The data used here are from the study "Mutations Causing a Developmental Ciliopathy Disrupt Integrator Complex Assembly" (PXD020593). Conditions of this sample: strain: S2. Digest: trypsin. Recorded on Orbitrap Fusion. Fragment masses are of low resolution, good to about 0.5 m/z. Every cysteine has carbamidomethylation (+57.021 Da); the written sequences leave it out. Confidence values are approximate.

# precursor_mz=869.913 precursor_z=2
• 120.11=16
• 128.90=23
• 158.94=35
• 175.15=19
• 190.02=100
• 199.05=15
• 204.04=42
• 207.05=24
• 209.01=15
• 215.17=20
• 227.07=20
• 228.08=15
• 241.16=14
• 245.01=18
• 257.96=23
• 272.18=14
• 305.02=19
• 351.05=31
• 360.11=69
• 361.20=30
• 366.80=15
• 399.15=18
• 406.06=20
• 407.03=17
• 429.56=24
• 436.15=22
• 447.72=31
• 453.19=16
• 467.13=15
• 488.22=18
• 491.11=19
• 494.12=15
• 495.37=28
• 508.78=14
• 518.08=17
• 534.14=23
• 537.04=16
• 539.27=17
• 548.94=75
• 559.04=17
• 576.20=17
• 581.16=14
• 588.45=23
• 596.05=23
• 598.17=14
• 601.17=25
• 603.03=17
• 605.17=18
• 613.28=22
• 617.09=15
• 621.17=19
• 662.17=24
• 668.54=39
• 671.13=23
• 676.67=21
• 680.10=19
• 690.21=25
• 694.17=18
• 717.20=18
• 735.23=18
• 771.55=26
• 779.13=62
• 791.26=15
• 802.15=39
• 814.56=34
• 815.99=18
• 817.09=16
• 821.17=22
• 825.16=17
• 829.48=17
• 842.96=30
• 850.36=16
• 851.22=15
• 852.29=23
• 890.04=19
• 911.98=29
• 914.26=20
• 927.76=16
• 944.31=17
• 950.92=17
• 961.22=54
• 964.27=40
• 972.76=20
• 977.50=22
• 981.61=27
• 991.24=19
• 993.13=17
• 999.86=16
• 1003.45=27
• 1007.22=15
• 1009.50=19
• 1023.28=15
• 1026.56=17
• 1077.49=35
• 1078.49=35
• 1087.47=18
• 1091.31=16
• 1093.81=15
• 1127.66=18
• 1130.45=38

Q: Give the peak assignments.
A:
204.04 → y2 +GK
351.05 → y3 +F
680.10 → y6 +ESL
779.13 → y7 +V
850.36 → y8 +A
964.27 → y9 +N
1077.49 → y10 +L
539.27 → y10(2+)
190.02 → b1 +(ac)-M(ox)
305.02 → b2 +D
548.94 → b4 +ED
662.17 → b5 +I
128.90 → y1-H2O
534.14 → y5-NH3
406.06 → a3
120.11 → immonium F

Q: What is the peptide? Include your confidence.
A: (ac)-M(ox)DEDILNAVESLFGK [99%]

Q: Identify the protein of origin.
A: GM09415p (CG4853, Q95S44, Drosophila melanogaster), residues 1 to 15; it is shared, with other genes numbering 1.

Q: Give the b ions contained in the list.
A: b1, b2, b4 and b5.

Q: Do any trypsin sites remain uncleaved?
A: No.

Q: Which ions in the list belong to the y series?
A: y2, y3, y6, y7, y8, y9 and y10.